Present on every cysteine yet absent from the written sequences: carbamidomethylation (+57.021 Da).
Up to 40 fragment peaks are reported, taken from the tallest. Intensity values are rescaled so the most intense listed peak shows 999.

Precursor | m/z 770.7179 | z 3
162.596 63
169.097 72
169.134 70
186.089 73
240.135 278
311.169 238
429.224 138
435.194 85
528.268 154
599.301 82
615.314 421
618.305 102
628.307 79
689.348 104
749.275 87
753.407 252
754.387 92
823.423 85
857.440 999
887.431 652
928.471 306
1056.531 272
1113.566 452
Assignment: LSSM(ox)PVGGAAPAAAGGAAPAAAAAEEK (probable, 90%)
Modifications: oxidation on M4
Formula: C97H160N28O35S
Error: -0.1 ppm
Bonds covered: 9 of 26
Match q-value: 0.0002
Protein match: Large ribosomal subunit protein P2 (LOC113502816, A0A7E5WJL7)
Position in protein: 62-88
Organism: Trichoplusia ni
Neutral mass: 2309.132 Da
Peak assignments:
169.097,internal AP
186.089,internal GGA
240.135,internal AAP
429.224,y9 2+
435.194,b4
618.305,y6
628.307,y15 2+
689.348,y7
857.440,y9
887.431,b10
928.471,y10
1056.531,y12
1113.566,y13

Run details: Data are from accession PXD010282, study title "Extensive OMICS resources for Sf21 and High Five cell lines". The study's record names Spodoptera frugiperda and Trichoplusia ni. Experimental condition: strain: High Five; material: cells; extract: tryptic peptides, high pH reversed-phase prefractionated; method: MaxQuant Andromeda peak list, HCD FTMS. The protein sample was treated with trypsin for digestion. Where isotope peaks gave a fragment's charge, it was converted to its singly charged m/z.